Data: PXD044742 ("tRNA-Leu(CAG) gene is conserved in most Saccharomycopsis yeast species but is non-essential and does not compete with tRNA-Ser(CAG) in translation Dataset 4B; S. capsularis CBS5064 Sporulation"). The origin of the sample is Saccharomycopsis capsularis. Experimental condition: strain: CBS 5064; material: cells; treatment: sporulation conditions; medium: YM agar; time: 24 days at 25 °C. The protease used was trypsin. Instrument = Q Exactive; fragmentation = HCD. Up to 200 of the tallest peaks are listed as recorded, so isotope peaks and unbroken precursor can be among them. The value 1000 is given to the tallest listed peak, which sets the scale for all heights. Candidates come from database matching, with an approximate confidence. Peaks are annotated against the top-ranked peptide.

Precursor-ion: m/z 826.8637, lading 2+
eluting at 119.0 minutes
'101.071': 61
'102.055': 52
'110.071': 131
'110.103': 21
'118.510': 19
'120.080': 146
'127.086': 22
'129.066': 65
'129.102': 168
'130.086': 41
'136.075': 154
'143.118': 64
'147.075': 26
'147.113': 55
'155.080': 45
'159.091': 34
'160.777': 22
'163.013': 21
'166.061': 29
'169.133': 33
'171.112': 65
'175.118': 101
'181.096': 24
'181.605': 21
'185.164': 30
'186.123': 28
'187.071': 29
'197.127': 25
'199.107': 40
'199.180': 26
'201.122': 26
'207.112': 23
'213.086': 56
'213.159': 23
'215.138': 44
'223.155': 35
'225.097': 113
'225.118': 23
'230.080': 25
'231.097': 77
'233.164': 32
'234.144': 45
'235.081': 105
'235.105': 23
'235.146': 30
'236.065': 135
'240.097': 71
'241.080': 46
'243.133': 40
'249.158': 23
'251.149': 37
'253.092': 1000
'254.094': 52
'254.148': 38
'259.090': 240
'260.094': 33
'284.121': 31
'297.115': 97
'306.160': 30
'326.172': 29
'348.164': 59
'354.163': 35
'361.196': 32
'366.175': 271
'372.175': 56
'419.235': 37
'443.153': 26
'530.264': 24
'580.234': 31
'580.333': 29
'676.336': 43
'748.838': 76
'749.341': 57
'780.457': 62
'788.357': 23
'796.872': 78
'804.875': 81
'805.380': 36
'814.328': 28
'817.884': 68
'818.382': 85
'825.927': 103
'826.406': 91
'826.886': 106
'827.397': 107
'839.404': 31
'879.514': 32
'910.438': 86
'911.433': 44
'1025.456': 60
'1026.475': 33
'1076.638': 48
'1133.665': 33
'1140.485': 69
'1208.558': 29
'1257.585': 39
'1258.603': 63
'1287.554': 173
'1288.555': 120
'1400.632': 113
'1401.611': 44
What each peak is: 253.092: b2 | 366.175: b3 | 1287.554: y10 | 136.075: imm. Y | 120.080: imm. F | 110.071: imm. H | 1288.555: y10 iso1 | 1400.632: y11 | 225.097: a2 | 235.081: b2-H2O | 175.118: y1 | 910.438: y7 | 1140.485: y9 | 101.071: imm. Q | 1025.456: y8 | 348.164: b3-H2O | 254.094: b2 iso1 | 102.055: imm. E | 215.138: int. EI-CO | 676.336: y5 | 243.133: int. EI | 419.235: y3 | 251.149: int. HI | 223.155: int. HI-CO | 839.404: y6 | 306.160: y2 | 187.071: int. DA | 814.328: b7 | 530.264: y4-H2O | 235.105: int. AY | 207.112: int. AY-CO
Potential peptides:
#1 DHIFDDAYQEIMR | 0.90
Monoisotopic mass: 1651.7301 Da
Explained intensity: 48%
Bonds covered: 10 of 12
Measured neutral mass: 1651.713 Da